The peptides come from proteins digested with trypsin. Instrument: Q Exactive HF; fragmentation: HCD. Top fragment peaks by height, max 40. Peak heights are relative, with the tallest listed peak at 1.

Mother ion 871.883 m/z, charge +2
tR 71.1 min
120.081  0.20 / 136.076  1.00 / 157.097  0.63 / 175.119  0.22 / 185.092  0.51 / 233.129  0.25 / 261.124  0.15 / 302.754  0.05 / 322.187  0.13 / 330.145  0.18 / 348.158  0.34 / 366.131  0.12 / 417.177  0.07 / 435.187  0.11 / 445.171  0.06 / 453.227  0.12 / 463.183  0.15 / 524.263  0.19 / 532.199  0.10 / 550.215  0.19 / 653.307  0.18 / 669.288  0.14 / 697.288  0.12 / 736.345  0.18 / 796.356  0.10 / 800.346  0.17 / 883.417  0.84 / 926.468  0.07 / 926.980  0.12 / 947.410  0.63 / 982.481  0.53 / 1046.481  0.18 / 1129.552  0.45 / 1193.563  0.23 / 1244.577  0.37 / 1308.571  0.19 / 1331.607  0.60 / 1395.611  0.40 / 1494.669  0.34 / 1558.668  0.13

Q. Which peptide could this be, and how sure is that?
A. SPYSDFVFM[Oxidation]EAMFR (0.99)

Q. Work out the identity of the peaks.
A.
175.119  y1
322.187  y2
453.227  y3
524.263  y4
653.307  y5
800.346  y6
947.410  y7
1046.481  y8
1193.563  y9
1308.571  y10
1395.611  y11
1558.668  y12
185.092  b2
348.158  b3
435.187  b4
550.215  b5
697.288  b6
796.356  b7
736.345  y6-CH4SO
883.417  y7-CH4SO
982.481  y8-CH4SO
1129.552  y9-CH4SO
1244.577  y10-CH4SO
1331.607  y11-CH4SO
1494.669  y12-CH4SO
330.145  b3-H2O
417.177  b4-H2O
532.199  b5-H2O
157.097  a2
669.288  a6
233.129  int(PY-CO)
261.124  int(PY)
366.131  int(YSD)
463.183  int(PYSD)
120.081  Imm-F
136.076  Imm-Y

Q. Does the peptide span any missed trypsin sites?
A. Missed sites: 0.

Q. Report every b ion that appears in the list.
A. b2, b3, b4, b5, b6 and b7.

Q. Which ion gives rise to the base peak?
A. Assignment for m/z 136.076: Imm-Y, i.e. the immonium ion of tyrosine.

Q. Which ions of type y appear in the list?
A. y1, y2, y3, y4, y5, y6, y7, y8, y9, y10, y11 and y12.